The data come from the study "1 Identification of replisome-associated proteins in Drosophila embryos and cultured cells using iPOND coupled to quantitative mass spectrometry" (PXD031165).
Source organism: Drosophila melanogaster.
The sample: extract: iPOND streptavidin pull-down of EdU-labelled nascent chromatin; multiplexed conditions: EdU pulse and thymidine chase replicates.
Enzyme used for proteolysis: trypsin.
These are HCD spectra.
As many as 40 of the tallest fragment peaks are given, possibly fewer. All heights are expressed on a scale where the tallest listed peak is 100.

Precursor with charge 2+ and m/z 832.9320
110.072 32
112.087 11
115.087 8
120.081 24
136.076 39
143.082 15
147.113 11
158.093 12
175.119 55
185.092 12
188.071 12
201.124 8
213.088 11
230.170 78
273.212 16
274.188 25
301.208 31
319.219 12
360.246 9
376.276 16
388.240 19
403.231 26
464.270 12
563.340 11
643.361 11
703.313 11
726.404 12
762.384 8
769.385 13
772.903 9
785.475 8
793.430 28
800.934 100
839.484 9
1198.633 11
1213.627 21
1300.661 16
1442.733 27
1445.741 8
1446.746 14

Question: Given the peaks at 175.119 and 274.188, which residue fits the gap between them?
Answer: The interval measures 99.069 and matches valine (V), residue mass 99.068.

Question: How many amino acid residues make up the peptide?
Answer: A total of 13 residues.

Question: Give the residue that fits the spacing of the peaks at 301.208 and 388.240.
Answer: Difference 87.032, in line with serine (S) (residue mass 87.032).

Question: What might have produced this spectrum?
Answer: [+229.1629]-ASPTGM[+15.9949]ILMDEVR (confidence 0.95)

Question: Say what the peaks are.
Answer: 112.087 (Imm-R-NH3), 158.093 (y(1)-NH3), 175.119 (y(1)), 230.170 (tag ion), 273.212 (a(1)), 274.188 (y(2)), 301.208 (b(1)), 360.246 (a(2)), 388.240 (b(2)), 403.231 (y(3)), 643.361 (b(5)), 726.404 (b(6)-CH4SO), 762.384 (y(6)), 800.934 (precursor-CH4SO 2+), 839.484 (b(7)-CH4SO), 1198.633 (b(10)-CH4SO), 1213.627 (y(11)-CH4SO), 1300.661 (y(12)-CH4SO)

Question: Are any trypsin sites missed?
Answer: Missed sites: 0.

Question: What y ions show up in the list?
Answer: y1, y2, y3 and y6.

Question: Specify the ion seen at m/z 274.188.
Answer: What appears at m/z 274.188 is y(2), namely the last 2 residues (VR), charge 1+.

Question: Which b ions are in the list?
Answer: b1, b2 and b5.